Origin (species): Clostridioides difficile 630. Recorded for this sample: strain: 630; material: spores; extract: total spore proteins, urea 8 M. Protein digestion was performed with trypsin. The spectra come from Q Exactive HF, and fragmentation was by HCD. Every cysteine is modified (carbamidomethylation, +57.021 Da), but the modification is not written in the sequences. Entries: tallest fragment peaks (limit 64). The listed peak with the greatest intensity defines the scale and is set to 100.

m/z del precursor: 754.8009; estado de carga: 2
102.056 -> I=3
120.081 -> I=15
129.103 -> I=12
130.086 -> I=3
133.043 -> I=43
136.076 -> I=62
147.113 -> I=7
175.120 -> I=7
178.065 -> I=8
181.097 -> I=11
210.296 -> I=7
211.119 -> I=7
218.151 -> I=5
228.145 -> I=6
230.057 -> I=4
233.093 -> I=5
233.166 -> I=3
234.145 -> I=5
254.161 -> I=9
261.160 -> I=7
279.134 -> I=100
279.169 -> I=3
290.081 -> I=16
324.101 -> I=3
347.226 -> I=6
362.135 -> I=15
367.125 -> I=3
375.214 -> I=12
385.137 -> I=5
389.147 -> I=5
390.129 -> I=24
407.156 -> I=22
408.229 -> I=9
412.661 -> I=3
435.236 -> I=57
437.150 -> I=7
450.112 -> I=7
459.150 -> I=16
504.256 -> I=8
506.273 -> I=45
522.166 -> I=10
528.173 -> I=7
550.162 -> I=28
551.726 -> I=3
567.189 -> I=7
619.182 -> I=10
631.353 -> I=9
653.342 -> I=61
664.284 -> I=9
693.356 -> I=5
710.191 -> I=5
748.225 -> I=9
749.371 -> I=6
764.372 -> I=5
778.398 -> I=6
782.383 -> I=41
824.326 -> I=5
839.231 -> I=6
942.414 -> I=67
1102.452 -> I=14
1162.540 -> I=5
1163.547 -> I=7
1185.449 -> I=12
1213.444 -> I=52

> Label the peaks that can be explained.
279.134 y2 +PY; 435.236 y3 +R; 506.273 y4 +A; 653.342 y5 +F; 782.383 y6 +E; 942.414 y7 +C; 1102.452 y8 +C; 551.726 y8++; 407.156 b3 +QDY; 567.189 b4 +C; 764.372 y6-H2O; 389.147 b3-H2O; 390.129 b3-NH3; 550.162 b4-NH3; 710.191 b5-NH3; 839.231 b6-NH3; 1213.444 b9-NH3; 228.145 internal-AR; 254.161 internal-RP; 290.081 internal-CE; 324.101 internal-YC; 375.214 internal-FAR; 437.150 internal-CEF; 450.112 internal-CCE; 504.256 internal-EFAR; 102.056 E immonium; 120.081 F immonium; 133.043 C(cam) immonium; 136.076 Y immonium

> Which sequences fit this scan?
{"QDYCCEFARPY": "99%"}

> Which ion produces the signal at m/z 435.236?
The m/z 435.236 peak is y3, meaning the last 3 residues (RPY), charge 1+.

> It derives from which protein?
Spore coat associated protein JA (CotJA) (CD630_05960, Q189D6), residues 9 to 19.

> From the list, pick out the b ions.
b3 and b4.